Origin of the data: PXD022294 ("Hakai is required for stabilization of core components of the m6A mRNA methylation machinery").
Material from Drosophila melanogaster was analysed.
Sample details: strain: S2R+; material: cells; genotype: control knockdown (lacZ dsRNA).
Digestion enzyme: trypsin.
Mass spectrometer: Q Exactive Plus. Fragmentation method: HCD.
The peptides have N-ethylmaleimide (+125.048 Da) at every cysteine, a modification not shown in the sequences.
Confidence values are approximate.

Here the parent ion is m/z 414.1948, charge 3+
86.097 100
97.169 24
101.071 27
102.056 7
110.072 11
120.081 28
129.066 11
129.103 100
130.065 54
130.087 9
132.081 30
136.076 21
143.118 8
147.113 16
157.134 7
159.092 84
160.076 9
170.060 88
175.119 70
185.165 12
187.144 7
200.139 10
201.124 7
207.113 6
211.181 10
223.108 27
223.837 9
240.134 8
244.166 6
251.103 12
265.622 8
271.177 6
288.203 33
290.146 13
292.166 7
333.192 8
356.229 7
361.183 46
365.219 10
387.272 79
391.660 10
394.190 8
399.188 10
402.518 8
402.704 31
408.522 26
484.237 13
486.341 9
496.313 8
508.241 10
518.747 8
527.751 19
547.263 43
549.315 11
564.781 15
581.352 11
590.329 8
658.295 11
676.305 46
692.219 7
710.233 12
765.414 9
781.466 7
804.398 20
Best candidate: WSYKEWADR
Confidence in the match: 0.99
Modifications: none | Elemental formula: C58H77N15O16 | Error: -3.8 ppm | Intensity explained: 35% | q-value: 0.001 | Neutral mass: 1239.563 Da
Peak annotations: y1 (175.119), y2 (290.146), y3 (361.183), y4 (547.263), y5 (676.305), y6 (804.398), y6++ (402.704), y7++ (484.237), y8++ (527.751), y4-NH3++ (265.622), y5-H2O (658.295), y6-NH3++ (394.190), y8-H2O++ (518.747), prec-NH3+++ (408.522), int(SYKE) (508.241), imm(E) (102.056), imm(Y) (136.076), imm(W) (159.092)